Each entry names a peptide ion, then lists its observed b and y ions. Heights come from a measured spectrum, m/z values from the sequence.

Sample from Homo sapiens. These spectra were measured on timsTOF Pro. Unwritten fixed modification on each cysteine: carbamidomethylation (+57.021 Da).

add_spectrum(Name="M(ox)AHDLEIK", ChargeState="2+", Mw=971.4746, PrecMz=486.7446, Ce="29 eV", peak_mz=[260.20,389.24,502.32,584.25,617.35,713.29,754.41,826.38], ab=[5425,8291,9697,3660,10000,5791,4146,4634], annotation=["y2","y3","y4","b5","y5","b6","y6","b7"])

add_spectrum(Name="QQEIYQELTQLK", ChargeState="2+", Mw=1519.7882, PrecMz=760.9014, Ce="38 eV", peak_mz=[386.17,388.26,489.30,499.25,602.39,731.43,790.37,859.49,919.42,1022.55,1133.55,1264.68], ab=[7827,4673,2610,10000,4402,6250,2827,2119,3967,8643,3804,2065], annotation=["b3","y3","y4","b4","y5","y6","b6","y7","b7","y8","b9","y10"])

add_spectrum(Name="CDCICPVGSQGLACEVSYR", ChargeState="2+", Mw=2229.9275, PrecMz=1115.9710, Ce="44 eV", peak_mz=[436.10,709.21,905.33,1054.50,1177.44,1326.61], ab=[10000,9629,5649,7129,3057,7686], annotation=["b3","b5","b7","y9","b10","y12"])

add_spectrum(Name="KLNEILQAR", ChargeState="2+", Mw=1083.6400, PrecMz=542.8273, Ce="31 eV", peak_mz=[356.23,485.27,487.30,600.38,711.44,729.43,843.47,956.55], ab=[5537,3425,5776,3545,6255,5537,10000,3706], annotation=["b3","b4","y4","y5","b6","y6","y7","y8"])

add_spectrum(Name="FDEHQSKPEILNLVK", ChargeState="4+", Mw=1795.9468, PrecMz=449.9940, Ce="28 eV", peak_mz=[246.18,263.10,329.14,359.27,372.65,392.15,436.70,463.29,473.31,485.22,529.20,549.75,586.39,606.29,634.88,657.26,699.48,744.29,776.39,828.52,872.39,925.57,969.44,1053.67,1098.49,1211.57], ab=[3323,4895,3706,3635,4651,2448,5068,2133,10000,3147,6992,3706,5454,1888,3428,8950,2343,7974,1923,1399,5244,1504,2133,2203,1923,2588], annotation=["y2","b2","b5²⁺","y3","b6²⁺","b3","b7²⁺","y8²⁺","y4","b8²⁺","b4","b9²⁺","y5","b10²⁺","y11²⁺","b5","y6","b6","b13²⁺","y7","b7","y8","b8","y9","b9","b10"])

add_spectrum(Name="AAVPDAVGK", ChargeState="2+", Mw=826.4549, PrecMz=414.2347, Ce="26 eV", peak_mz=[204.13,303.20,374.24,454.23,489.27,586.32,685.39,756.43], ab=[1492,1677,2292,1354,3108,10000,154,1338], annotation=["y2","y3","y4","b5","y5","y6","y7","y8"])

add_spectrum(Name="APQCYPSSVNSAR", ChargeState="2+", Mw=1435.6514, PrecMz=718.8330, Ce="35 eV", peak_mz=[620.25,817.42,980.48,1140.51,1268.57], ab=[10000,7412,4915,9053,7671], annotation=["b5","y8","y9","y10","y11"])